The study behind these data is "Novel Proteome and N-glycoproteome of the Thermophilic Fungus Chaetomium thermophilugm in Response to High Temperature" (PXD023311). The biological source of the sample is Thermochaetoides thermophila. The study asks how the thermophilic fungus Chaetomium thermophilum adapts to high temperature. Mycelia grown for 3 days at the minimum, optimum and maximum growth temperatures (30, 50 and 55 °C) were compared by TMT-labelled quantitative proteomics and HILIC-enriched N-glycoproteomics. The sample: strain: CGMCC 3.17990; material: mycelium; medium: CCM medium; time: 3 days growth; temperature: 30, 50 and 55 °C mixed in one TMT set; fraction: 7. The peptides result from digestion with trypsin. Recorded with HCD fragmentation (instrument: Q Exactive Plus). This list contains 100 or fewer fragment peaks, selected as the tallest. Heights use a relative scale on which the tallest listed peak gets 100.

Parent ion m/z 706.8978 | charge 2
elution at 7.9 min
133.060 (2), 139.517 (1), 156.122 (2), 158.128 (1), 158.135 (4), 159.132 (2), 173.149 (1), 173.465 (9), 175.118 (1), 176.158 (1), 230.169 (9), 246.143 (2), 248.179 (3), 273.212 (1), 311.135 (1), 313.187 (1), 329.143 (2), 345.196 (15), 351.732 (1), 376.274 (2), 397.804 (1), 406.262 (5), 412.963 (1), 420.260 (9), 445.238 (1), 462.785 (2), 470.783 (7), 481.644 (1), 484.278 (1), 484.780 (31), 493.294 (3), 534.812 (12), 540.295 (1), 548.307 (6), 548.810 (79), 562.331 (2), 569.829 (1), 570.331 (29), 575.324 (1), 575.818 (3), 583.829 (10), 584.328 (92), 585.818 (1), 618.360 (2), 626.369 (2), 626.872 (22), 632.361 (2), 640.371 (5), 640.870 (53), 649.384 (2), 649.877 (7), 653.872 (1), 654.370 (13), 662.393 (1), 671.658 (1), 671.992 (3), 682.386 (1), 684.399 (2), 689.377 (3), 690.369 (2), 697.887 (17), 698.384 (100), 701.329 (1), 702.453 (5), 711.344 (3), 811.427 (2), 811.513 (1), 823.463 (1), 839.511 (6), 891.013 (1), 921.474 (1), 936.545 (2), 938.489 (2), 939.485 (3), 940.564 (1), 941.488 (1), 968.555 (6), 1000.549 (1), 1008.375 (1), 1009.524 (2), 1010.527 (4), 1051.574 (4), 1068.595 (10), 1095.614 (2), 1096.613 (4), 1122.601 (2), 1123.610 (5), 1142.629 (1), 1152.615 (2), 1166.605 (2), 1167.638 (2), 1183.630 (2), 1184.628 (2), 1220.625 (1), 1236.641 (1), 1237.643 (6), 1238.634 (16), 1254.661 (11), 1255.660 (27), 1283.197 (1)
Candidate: (+229.16)-DK(+229.16)HEQALN (0.99)
Chemical formula: C55[13C]8H103N15[15N]2O19; Calculated monoisotopic mass: 1411.7825 Da; Intensity explained: 61%; Cleavages seen: 7 of 7; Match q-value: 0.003; Organism: Chaetomium thermophilum; Neutral mass: 1411.781 Da; Termini: one end was not made by the enzyme; Order not fixed by the main ion series: none
Peaks accounted for: 133.060 y1; 246.143 y2; 445.238 y4; 711.344 y6; 1068.595 y7; 345.196 b1; 702.453 b2; 839.511 b3; 968.555 b4; 484.780 b4++; 1096.613 b5; 548.810 b5++; 1167.638 b6; 584.328 b6++; 640.870 b7++; 1051.574 y7-NH3; 540.295 b5-NH3++; 575.324 b6-H2O++; 575.818 b6-NH3++; 632.361 b7-NH3++; 811.513 a3; 940.564 a4; 697.887 p-H2O++; 698.384 p-NH3++; 311.135 internal EQA-H2O; 313.187 internal QAL; 329.143 internal EQA; 230.169 intact tag